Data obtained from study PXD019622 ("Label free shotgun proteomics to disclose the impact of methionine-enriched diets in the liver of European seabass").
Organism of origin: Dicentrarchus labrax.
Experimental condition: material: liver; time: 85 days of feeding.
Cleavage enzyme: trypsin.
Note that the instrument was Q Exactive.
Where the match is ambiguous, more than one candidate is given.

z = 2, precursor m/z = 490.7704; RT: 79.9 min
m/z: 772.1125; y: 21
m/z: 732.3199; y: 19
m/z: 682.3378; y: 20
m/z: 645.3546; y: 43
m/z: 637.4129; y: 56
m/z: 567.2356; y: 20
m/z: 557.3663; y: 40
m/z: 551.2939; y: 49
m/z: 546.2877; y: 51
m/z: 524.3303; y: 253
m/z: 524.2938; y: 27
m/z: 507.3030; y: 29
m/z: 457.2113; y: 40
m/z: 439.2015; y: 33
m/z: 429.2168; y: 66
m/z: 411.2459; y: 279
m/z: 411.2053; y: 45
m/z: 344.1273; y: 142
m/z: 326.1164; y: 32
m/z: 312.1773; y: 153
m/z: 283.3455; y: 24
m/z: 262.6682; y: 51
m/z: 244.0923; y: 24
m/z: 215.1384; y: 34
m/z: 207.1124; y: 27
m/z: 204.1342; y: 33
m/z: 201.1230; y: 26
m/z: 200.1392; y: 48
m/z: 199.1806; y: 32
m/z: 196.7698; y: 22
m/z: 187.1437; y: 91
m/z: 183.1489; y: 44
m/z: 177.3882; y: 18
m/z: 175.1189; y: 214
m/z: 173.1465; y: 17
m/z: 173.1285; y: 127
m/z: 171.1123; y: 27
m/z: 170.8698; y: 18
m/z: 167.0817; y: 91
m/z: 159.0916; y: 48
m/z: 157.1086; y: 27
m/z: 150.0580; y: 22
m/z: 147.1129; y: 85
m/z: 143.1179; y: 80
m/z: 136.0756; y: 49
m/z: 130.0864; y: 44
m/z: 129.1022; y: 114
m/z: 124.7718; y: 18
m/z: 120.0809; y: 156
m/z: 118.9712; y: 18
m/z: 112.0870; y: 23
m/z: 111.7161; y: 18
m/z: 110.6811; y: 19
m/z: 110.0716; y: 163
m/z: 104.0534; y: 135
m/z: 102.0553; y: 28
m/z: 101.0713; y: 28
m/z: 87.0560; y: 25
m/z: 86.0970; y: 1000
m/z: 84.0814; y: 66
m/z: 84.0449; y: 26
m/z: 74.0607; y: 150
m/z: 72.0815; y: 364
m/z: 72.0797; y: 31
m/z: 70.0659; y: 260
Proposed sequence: (pyro)-QMTLLVHR, 0.99
Mods: cyclisation to pyroglutamate on the N-terminus
Molecular formula: C43H73N13O11S
Theoretical neutral mass: 979.5273 Da
Bonds covered: 5 of 7
Protein: RNA-splicing ligase RtcB homolog (RTCB, A0A8P4K0Z3)
Position in protein: 367-374
Precursor neutral mass: 979.526 Da
Residues the ladder does not order: Q1-T3
Fragment matches:
y1 175.12
y2 312.18
y3 411.25
y4 524.33
y4++ 262.67
y5 637.41
b3 344.13
b4 457.21
y1-H2O 157.11
y4-NH3 507.30
b3-H2O 326.12
b4-H2O 439.20
a1 84.04
a4 429.22
internal TL-CO 187.14
internal TL 215.14
immonium V 72.08
immonium T 74.06
immonium L/I 86.10
immonium Q 101.07
immonium M 104.05
immonium H 110.07
immonium R-NH3 112.09